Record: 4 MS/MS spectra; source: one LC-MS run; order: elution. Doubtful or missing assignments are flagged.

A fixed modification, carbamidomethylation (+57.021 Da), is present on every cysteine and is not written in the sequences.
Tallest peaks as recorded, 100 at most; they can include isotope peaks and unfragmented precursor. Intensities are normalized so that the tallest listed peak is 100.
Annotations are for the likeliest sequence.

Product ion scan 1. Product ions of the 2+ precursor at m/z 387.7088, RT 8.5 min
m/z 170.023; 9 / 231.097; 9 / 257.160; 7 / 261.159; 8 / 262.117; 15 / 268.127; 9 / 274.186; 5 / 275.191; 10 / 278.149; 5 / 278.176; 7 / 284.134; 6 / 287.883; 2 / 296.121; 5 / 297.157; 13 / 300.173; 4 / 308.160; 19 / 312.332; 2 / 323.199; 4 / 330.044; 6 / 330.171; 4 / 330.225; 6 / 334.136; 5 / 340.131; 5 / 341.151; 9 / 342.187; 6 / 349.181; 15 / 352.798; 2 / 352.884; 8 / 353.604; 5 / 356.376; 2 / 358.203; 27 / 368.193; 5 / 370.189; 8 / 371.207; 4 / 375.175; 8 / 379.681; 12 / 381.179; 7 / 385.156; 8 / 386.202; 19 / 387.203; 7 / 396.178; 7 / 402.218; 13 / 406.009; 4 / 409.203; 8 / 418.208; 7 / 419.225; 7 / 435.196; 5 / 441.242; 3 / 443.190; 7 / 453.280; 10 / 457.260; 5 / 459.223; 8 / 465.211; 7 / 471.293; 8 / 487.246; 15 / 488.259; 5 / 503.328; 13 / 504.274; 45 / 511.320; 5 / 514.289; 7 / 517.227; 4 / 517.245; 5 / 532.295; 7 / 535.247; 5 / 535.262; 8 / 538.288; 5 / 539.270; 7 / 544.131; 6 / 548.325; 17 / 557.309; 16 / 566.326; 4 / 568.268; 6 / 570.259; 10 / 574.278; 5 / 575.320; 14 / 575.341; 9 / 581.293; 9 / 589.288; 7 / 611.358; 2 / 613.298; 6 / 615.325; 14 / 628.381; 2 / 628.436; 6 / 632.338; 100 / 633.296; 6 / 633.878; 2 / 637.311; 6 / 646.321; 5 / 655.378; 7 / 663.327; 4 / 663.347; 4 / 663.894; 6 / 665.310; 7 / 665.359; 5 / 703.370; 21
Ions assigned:
274.186  y(2) +VR
504.274  y(4) +TE
575.320  y(5) +A
632.338  y(6) +G
703.370  y(7) +A
257.160  y(2)-NH3
487.246  y(4)-NH3
557.309  y(5)-H2O
308.160  y(6)-NH3²⁺
Hits:
1. AAGATEVR: strong
Modifications: none | Formula: C31H55N11O12 | Matched intensity: 28% | Organism: Caulobacter vibrioides | Observed mass: 773.403 Da

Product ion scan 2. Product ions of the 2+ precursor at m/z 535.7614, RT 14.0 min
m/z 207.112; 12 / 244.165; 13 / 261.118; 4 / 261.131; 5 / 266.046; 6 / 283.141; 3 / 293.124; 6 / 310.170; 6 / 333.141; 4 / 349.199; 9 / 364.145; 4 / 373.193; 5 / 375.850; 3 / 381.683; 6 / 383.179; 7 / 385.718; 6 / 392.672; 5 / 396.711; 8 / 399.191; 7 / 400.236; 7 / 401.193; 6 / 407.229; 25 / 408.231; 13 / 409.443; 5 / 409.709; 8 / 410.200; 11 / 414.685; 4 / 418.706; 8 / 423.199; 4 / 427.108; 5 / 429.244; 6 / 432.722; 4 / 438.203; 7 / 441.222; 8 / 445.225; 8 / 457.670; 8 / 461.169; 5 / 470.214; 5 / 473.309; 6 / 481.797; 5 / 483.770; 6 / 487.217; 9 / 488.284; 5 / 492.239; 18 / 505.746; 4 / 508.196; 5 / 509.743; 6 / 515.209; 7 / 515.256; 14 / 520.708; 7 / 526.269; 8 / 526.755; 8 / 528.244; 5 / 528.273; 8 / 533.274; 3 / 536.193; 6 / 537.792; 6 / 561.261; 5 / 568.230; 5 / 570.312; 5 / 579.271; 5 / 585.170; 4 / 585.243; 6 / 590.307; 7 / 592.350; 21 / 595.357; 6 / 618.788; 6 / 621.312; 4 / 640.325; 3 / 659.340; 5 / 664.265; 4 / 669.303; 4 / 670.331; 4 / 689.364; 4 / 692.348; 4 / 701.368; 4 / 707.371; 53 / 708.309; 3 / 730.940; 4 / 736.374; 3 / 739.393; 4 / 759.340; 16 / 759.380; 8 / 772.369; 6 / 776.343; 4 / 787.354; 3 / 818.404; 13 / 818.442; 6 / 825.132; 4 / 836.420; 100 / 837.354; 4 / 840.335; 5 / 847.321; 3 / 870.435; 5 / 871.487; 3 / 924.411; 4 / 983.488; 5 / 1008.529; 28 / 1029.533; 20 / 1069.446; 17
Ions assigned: nothing assigned
Hits: not identified
Observed mass: 1069.508 Da

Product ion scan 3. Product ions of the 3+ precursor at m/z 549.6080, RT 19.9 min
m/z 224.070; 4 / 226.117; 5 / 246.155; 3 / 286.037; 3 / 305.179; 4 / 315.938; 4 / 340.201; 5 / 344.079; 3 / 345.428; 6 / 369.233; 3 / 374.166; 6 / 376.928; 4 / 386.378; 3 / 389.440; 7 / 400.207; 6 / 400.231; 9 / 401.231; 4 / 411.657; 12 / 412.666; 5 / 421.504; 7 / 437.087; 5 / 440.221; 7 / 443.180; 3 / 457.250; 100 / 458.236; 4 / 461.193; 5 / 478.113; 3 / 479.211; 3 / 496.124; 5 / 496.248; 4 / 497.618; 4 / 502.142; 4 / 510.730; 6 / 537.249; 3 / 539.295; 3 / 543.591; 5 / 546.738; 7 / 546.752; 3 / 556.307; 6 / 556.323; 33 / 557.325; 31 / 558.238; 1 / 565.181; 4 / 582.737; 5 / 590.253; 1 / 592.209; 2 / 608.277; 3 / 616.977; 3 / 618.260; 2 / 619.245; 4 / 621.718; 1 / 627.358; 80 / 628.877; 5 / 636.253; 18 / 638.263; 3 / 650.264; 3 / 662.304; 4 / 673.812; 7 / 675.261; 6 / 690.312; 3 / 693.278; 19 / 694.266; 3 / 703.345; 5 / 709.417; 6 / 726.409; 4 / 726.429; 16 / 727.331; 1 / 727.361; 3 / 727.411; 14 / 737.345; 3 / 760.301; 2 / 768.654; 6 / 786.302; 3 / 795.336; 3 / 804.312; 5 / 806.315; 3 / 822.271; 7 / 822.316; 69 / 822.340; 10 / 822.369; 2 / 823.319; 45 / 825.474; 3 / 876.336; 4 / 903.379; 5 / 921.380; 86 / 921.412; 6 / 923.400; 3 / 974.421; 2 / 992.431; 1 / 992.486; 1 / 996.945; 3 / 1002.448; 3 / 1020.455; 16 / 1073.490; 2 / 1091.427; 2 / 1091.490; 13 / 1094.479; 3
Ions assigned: nothing assigned
Hits: none found
Observed mass: 1645.802 Da

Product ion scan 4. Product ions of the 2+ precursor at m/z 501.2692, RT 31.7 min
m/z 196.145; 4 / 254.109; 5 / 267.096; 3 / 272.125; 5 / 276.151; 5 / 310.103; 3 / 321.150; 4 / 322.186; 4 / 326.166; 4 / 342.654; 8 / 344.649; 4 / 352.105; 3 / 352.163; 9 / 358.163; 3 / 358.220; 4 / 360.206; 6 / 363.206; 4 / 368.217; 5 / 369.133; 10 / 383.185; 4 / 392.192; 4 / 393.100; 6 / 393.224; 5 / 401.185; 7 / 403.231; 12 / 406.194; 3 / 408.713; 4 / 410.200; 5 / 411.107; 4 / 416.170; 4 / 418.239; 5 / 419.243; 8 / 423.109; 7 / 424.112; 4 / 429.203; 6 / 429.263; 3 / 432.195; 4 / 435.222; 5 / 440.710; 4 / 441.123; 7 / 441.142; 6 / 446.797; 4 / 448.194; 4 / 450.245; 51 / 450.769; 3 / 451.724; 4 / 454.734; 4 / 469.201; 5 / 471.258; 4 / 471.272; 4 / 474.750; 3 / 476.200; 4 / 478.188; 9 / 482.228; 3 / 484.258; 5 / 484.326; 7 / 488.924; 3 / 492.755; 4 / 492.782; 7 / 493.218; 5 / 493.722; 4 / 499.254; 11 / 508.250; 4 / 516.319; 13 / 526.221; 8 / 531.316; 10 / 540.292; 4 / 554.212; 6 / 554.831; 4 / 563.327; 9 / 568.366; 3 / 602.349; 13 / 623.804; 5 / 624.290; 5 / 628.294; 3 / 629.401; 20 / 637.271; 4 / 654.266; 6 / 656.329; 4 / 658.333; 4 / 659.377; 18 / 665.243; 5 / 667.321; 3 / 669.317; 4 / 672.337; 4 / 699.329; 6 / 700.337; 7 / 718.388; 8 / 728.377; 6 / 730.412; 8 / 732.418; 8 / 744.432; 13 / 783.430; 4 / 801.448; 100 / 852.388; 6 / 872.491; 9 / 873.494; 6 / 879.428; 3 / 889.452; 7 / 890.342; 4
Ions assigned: nothing assigned
Hits: not identified
Observed mass: 1000.524 Da

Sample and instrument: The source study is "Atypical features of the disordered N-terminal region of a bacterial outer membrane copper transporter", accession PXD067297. The biological source of the sample is Caulobacter vibrioides NA1000. Recorded for this sample: strain: NA1000; medium: PYE. Cleaved with trypsin. Spectra from timsTOF Pro.